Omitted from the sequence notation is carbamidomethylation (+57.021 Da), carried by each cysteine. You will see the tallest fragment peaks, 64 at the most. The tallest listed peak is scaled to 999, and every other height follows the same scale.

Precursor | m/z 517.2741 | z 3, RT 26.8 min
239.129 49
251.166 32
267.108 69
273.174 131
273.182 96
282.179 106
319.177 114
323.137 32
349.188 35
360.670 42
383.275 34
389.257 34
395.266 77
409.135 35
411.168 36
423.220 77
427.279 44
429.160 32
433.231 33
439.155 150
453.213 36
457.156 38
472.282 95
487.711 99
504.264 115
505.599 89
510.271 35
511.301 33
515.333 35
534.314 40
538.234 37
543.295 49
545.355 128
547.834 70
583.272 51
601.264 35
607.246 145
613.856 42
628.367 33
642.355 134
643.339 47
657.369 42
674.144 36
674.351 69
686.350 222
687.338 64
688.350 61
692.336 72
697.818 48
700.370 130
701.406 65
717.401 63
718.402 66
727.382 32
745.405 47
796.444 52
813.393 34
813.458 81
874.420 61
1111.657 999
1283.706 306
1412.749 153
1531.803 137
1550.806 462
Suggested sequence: HEGDPALLGDTIRR 0.99
Molecular formula: C65H108N22O22 | Calculated mass: 1548.8009 Da | Error: -0.2 ppm | Explained intensity: 49% | Bond coverage: 9 of 13 | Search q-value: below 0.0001 | From protein: AraC-family transcriptional regulator (CCNA_02611, A0A0H3CCK2) | Residues: 158-171 | Order not fixed by the main ion series: P5-A6, G9-D10, T11-R13
Fragment ions:
267.11 b2
273.18 y4++
282.18 internal-PAL
360.67 b7++
395.27 internal-PALL
427.28 y3-NH3
439.16 b4
472.28 y8++
545.36 y4
607.25 b6
613.86 y11++
642.36 y12++
688.35 b13++
700.37 y6-NH3
717.40 y6
813.46 y7-NH3
1111.66 y10
1283.71 y12
1412.75 y13

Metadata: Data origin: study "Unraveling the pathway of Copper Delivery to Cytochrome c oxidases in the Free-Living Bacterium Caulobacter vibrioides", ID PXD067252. The biological source of the sample is Caulobacter vibrioides NA1000. The sample: strain: NA1000; material: whole cells. Protease for the digest: trypsin. These spectra were measured on timsTOF Pro.